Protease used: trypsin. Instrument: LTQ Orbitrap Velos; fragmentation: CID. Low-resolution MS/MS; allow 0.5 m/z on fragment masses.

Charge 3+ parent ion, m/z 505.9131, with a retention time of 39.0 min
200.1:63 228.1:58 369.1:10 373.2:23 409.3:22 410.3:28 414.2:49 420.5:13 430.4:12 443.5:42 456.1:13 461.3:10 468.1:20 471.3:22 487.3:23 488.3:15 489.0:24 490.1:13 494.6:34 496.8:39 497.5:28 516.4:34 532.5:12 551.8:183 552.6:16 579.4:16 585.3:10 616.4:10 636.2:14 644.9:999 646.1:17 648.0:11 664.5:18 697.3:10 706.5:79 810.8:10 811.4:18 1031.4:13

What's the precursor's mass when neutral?
Computed: 1514.717 Da. Method: (m/z − 1.00728) × 3.

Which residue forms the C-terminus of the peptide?
Lysine, written K.

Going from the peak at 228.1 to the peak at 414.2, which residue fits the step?
The distance between the peaks is 186.1, which fits the residue mass of tryptophan (W), 186.1.

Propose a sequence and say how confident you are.
NLWAPDISYHDGK, probability 99%

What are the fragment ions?
200.1 (a2), 228.1 (b2), 410.3 (y7++), 414.2 (b3), 516.4 (y9++), 551.8 (y10++), 644.9 (y11++), 706.5 (y6)

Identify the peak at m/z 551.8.
m/z: 551.8 | Ion: y10++ | Description: the last 10 residues (APDISYHDGK), charge 2+

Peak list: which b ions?
b2 and b3.

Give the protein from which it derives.
Arabinan endo-1,5-alpha-L-arabinosidase (HYQ45_001080, A0A8I3AX36), residues 95 to 107; number of other genes with the same peptide: 1.

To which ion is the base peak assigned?
Ion: y11++. m/z: 644.9. Corresponds to the last 11 residues (WAPDISYHDGK), charge 2+.